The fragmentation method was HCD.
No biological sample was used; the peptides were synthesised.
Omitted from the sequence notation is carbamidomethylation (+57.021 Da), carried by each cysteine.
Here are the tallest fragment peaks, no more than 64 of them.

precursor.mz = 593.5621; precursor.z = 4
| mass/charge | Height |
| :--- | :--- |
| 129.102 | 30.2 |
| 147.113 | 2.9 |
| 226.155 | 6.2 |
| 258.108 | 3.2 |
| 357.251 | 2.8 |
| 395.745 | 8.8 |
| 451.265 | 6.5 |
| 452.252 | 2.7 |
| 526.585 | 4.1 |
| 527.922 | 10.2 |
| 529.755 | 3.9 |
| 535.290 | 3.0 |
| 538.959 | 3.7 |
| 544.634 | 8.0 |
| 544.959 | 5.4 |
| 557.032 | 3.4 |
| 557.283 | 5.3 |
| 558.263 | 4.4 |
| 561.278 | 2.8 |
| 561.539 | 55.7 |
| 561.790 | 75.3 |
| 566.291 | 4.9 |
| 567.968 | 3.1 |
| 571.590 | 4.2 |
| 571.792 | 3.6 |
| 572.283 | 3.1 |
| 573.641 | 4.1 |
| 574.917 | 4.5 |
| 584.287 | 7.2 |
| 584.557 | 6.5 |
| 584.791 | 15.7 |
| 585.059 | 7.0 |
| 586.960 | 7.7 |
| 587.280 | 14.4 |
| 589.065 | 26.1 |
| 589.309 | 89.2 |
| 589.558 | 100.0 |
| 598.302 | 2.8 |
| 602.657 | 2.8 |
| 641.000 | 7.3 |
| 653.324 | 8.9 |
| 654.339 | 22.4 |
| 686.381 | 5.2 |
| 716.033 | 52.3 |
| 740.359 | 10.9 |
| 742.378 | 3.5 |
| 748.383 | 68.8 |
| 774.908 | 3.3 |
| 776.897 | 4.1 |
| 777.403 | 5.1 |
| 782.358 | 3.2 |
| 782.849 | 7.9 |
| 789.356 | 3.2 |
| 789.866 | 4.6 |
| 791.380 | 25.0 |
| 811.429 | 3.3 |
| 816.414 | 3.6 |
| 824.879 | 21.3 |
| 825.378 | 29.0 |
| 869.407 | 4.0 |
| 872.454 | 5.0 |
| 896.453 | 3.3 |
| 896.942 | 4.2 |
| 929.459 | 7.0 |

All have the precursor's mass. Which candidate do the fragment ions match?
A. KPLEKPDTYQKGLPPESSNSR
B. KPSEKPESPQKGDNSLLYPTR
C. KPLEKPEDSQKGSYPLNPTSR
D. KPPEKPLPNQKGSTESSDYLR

Answer: D (KPPEKPLPNQKGSTESSDYLR).

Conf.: 0.99
Peak assignments: [(451.265, "y3+"), (566.291, "y4+"), (653.324, "y5+"), (740.359, "y6+"), (869.407, "y7+"), (791.380, "y14++"), (527.922, "y14+++"), (896.453, "y16++"), (716.033, "y19+++"), (748.383, "y20+++"), (561.539, "y20++++"), (226.155, "b2+"), (452.252, "b4+"), (395.745, "b7++"), (544.634, "b15+++"), (573.641, "b16+++"), (602.657, "b17+++"), (641.000, "b18+++"), (589.065, "prec-H2O++++"), (589.309, "prec-NH3++++"), (561.790, "y20++++ 13C"), (589.558, "prec-NH3++++ 13C")]